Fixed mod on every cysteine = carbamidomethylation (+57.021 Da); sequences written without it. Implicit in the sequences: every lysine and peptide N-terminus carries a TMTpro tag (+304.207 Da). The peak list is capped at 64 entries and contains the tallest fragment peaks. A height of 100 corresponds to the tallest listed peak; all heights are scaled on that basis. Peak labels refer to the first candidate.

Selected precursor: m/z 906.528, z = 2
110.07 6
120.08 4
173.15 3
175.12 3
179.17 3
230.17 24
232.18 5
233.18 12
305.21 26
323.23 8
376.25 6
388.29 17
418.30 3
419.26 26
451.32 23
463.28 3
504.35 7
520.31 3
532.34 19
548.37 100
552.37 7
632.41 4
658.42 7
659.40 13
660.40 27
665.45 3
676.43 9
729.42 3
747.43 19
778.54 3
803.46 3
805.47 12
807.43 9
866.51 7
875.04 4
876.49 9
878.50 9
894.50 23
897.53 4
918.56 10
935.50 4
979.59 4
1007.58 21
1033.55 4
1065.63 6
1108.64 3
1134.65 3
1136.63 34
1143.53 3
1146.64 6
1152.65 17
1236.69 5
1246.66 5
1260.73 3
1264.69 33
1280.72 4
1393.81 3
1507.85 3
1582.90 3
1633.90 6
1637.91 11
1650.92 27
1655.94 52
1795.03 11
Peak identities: 451.32 y1+ +K, 548.37 y2+ +P, 676.43 y3+ +Q, 805.47 y4+ +E, 918.56 y5+ +L, 1065.63 y6+ +F, 1152.65 y7+ +S, 1280.72 y8+ +Q, 1393.81 y9+ +L, 419.26 b1+ +N, 532.34 b2+ +L, 660.40 b3+ +Q, 747.43 b4+ +S, 894.50 b5+ +F, 1007.58 b6+ +L, 1136.63 b7+ +E, 1264.69 b8+ +Q, 658.42 y3-H2O+, 659.40 y3-NH3+, 1134.65 y7-H2O+, 729.42 b4-H2O+, 876.49 b5-H2O+, 504.35 a2+, 632.41 a3+, 866.51 a5+, 979.59 a6+, 1108.64 a7+, 1236.69 a8+, 897.53 parent-H2O++, 120.08 imm(F), 305.21 tag ion
First choice: NLQSFLEQPK, probability 99%
Modifications: only the fixed ones
Calculated mass: 1811.0438 Da
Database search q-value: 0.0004

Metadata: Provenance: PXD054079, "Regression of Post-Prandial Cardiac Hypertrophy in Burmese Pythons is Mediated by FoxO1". The specimen is from Python bivittatus. Experimental condition: material: heart ventricle tissue; mixed: pooled feeding timepoints (TMT multiplex). For digestion, trypsin was used. Instrument: Q Exactive HF-X. These are deconvoluted peaks, so an ion of higher charge, the precursor included, can appear at its 1+ m/z.